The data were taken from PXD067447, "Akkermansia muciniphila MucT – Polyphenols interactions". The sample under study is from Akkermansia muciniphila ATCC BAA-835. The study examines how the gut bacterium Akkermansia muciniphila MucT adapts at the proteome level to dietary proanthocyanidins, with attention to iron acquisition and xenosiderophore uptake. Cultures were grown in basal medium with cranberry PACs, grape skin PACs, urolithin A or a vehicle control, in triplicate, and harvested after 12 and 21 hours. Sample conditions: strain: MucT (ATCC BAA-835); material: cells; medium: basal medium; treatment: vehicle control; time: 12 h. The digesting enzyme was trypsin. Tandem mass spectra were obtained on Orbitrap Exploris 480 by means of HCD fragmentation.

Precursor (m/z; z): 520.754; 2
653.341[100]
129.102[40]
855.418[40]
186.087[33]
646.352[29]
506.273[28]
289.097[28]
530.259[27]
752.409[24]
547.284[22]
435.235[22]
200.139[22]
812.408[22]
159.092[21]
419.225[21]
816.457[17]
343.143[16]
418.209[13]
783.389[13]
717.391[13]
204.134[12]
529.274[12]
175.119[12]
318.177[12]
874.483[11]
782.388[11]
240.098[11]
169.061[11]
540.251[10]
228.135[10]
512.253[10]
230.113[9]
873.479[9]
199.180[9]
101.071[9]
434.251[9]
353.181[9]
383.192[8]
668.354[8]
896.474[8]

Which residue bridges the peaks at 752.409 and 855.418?
The two peaks differ by 103.009; this matches cysteine (C), residue mass 103.009.

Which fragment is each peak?
y1	175.119
y3	435.235
y4	506.273
y5	653.341
y6	752.409
y7	855.418
b2	186.087
b3	289.097
y3-NH3	418.209
b2-NH3	169.061

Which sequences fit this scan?
ANCVFAPYR
Conf.: 99%
Alternative assignments: none
Probably mixed in: QEIWKNIVQTNGK (3+), giving y2 204.134, y3 318.177, y4 419.225, y5 547.284, y6 646.352, y8 873.479